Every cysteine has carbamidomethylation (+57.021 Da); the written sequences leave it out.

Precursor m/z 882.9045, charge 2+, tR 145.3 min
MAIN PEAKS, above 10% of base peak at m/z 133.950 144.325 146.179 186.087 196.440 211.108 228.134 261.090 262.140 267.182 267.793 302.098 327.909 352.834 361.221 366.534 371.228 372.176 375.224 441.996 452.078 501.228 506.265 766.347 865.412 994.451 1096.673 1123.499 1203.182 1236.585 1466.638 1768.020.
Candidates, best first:
1. INADDIEEVMEMLDK 99%
Modifications: none
Formula: C73H121N17O29S2
Theoretical neutral mass: 1763.7958 Da
Intensity explained: 63%
Backbone bonds with an ion: 10 of 14
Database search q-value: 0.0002
Taxon: Sparus aurata
Neutral mass: 1763.794 Da
Residues the ladder does not order: I1-N2, M10-E11, D14-K15
Explained peaks: 186.087 = int NA | 211.108 = b_2-17 | 228.134 = b_2 | 261.090 = int ME | 262.140 = y_2 | 302.098 = int ADD | 372.176 = int IEE | 375.224 = y_3 | 506.265 = y_4 | 766.347 = y_6 | 865.412 = y_7 | 994.451 = y_8 | 1123.499 = y_9 | 1236.585 = y_10 | 1466.638 = y_12

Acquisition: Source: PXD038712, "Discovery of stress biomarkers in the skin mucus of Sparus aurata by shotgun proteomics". Source organism: Sparus aurata. Sample conditions: material: skin mucus; treatment: hypoxia. Protease used: trypsin. Recorded on Q Exactive.